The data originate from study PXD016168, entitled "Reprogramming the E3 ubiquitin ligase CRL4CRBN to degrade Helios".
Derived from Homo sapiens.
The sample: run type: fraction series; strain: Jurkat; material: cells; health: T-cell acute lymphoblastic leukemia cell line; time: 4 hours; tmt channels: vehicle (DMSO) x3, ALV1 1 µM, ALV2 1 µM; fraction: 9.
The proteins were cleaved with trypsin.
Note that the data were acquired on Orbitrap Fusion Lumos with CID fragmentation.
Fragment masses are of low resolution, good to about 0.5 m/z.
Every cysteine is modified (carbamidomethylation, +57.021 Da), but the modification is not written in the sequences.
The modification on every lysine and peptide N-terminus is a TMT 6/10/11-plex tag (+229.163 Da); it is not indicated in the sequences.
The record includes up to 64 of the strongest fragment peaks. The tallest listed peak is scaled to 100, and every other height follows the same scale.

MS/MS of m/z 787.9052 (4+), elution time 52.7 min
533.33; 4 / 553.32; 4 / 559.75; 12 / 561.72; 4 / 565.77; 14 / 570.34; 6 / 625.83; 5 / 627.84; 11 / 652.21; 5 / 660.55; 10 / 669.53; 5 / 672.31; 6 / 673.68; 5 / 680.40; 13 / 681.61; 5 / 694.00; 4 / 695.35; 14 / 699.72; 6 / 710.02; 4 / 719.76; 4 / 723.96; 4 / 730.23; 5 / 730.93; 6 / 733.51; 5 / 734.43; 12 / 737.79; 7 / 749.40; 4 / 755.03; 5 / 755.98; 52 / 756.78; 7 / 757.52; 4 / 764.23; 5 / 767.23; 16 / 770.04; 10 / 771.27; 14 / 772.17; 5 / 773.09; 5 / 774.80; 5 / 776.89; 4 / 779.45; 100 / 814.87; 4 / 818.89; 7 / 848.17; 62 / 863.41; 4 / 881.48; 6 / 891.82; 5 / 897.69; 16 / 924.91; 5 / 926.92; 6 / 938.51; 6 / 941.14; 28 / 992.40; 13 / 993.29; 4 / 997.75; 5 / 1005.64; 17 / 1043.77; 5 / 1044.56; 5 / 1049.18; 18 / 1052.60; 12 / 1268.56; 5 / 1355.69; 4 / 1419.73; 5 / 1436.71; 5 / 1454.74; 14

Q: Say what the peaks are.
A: b3 533.33 | y15-H2O+++ 559.75 | y15+++ 565.77 | y17+++ 627.84 | b4 680.40 | y6 695.35 | y13++ 730.93 | b5-H2O 749.40 | b5 767.23 | y14++ 779.45 | y15++ 848.17 | b6-H2O 863.41 | b6 881.48 | y16++ 897.69 | b7 938.51 | y17++ 941.14 | y9 or b26+++ 992.40 | y18++ 1005.64 | y19++ 1049.18 | b8 1052.60 | b10 1268.56 | b11 1355.69 | b12-H2O 1436.71 | b12 1454.74

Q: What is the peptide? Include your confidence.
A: SESFSNGNSESVHPALQRPAEPQVPVR - 0.99

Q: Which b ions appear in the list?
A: b3, b4, b5, b6, b7, b8, b10, b11 and b12.